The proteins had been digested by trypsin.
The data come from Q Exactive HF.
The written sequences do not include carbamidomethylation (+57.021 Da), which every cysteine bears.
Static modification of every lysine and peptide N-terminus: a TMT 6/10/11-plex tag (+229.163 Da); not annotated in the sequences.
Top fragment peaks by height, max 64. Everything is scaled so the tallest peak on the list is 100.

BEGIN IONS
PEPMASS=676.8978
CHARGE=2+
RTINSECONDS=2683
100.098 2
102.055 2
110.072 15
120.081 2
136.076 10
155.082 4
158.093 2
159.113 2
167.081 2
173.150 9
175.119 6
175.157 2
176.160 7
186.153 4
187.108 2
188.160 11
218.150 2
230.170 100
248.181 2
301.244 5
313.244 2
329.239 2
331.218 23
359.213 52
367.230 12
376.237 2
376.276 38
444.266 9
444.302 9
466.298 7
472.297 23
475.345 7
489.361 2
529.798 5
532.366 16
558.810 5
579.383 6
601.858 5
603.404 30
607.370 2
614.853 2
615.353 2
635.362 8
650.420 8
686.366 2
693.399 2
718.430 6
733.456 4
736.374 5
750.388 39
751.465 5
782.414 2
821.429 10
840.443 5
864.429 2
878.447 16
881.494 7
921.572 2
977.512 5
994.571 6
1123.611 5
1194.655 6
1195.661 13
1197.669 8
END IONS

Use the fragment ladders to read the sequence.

The precursor sits at m/z 676.8978 with charge 2+, so the neutral mass is 1351.781 Da.

For the y series, read from the C-terminus and start from water plus a proton (19.018):
y1 376.276: +357.258 = K(+229.16)
y2 475.345: +99.069 = V
y3 532.366: +57.021 = G
y4 603.404: +71.038 = A
y5 718.430: +115.026 = D
y6 881.494: +163.064 = Y
y7 994.571: +113.077 = L/I
Delta (MH+ - last y): 358.22 = E with the terminal +229.16

The b series is read from the N-terminus and starts from a proton (1.007):
b1 359.213: +358.206 = E with the terminal +229.16
b2 472.297: +113.084 = L/I
b3 635.362: +163.065 = Y
b4 750.388: +115.026 = D
b5 821.429: +71.041 = A
b6 878.447: +57.018 = G
b7 977.512: +99.065 = V
From the last b ion to the whole peptide (MH+, less water): 357.27 = K(+229.16)

We match the spectrum to ELYDAGVK, calculated mass 1351.775 Da. The masses do not tell L from I, so that choice is not read from the ladders.

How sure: 99%
Ions assigned: 230.17 tag ion; 359.21 b1; 750.39 b4; 376.28 y1; 603.40 y4; 472.30 b2; 331.22 a1; 878.45 b6; 532.37 y3; 136.08 imm Y; 821.43 b5; 444.30 a2; 635.36 b3; 475.35 y2; 881.49 y6; 994.57 y7; 718.43 y5; 977.51 b7; 607.37 a3; 102.06 imm E